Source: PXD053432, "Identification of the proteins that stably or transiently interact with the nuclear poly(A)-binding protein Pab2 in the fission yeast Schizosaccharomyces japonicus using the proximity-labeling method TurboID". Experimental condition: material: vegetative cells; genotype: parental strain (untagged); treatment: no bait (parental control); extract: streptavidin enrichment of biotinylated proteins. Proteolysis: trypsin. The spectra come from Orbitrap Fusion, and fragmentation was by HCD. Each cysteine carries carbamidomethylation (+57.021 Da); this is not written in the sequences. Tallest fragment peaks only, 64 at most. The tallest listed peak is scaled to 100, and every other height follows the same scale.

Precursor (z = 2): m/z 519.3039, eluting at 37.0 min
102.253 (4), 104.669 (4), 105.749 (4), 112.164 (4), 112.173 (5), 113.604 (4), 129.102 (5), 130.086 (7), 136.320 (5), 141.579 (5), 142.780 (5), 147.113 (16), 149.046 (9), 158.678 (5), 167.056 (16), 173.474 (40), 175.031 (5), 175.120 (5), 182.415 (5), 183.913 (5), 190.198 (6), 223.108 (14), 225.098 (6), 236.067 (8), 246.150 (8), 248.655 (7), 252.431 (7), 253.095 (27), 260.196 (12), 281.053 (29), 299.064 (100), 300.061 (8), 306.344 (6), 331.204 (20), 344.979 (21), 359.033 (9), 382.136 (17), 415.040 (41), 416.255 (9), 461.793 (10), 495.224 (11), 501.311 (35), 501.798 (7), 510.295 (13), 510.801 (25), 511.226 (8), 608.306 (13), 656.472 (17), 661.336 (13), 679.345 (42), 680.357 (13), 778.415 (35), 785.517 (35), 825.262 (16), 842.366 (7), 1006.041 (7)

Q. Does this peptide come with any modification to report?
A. No reportable modification.

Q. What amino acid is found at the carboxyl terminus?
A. Lysine, written K.

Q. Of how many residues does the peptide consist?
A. A total of 9 residues.

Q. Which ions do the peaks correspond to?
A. 147.113 = y1, 260.196 = y2, 656.472 = y6, 785.517 = y7, 461.793 = y8++, 253.095 = b2, 382.136 = b3, 495.224 = b4, 608.306 = b5, 679.345 = b6, 778.415 = b7, 129.102 = y1-H2O, 130.086 = y1-NH3, 661.336 = b6-H2O, 225.098 = a2, 510.295 = precursor-H2O++

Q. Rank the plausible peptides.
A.
  DHELLAVIK - 99%

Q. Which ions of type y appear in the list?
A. y1, y2, y6, y7 and y8.

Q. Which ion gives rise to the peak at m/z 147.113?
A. At m/z 147.113: y1, corresponding to the last residue (K), charge 1+.

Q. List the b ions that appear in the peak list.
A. b2, b3, b4, b5, b6 and b7.

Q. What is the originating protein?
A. Hsp10-like protein (hsp10, B6JYM1), residues 95 to 103.